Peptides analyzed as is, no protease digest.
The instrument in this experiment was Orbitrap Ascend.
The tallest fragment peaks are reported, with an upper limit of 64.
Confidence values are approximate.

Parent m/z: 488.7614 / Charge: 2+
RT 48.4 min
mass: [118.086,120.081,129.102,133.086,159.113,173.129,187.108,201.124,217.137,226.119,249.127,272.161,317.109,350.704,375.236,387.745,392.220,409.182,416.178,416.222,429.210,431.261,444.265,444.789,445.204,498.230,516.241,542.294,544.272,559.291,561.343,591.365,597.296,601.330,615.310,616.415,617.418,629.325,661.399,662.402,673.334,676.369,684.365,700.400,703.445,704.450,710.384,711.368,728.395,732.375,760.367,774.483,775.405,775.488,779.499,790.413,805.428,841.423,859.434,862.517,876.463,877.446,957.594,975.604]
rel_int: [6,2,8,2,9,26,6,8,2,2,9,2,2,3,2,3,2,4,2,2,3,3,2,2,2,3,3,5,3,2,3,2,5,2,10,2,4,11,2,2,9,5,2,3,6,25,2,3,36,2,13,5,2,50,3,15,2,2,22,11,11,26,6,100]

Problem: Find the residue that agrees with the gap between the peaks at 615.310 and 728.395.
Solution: The separation is 113.085, consistent with leucine or isoleucine (L/I) at residue mass 113.084.

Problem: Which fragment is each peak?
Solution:
- y1 +V, 118.086
- y2 +M, 249.127
- y5 +KAL, 561.343
- y6 +D, 676.369
- y7 +N, 790.413
- y8 +S, 877.446
- b2 +VS, 187.108
- b4 +ND, 416.178
- b5 +K, 544.272
- b6 +A, 615.310
- b7 +L, 728.395
- b8 +M, 859.434
- b6-H2O, 597.296
- b7-H2O, 710.384
- b7-NH3, 711.368
- b8-H2O, 841.423
- a2, 159.113
- a7, 700.400
- int SND, 317.109
- int NDKA, 429.210
- int KALM, 444.265
- int SNDK, 445.204

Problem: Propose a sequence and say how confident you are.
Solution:
  VSNDKALMV, 0.99

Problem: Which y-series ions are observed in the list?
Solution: y1, y2, y5, y6, y7 and y8.

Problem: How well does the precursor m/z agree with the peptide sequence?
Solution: The calculated value is m/z 488.7602, and the resulting error is +2.4 ppm.

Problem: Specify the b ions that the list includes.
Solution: b2, b4, b5, b6, b7 and b8.

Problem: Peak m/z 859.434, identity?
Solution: That's b8 at m/z 859.434, in other words the first 8 residues (VSNDKALM), charge 1+.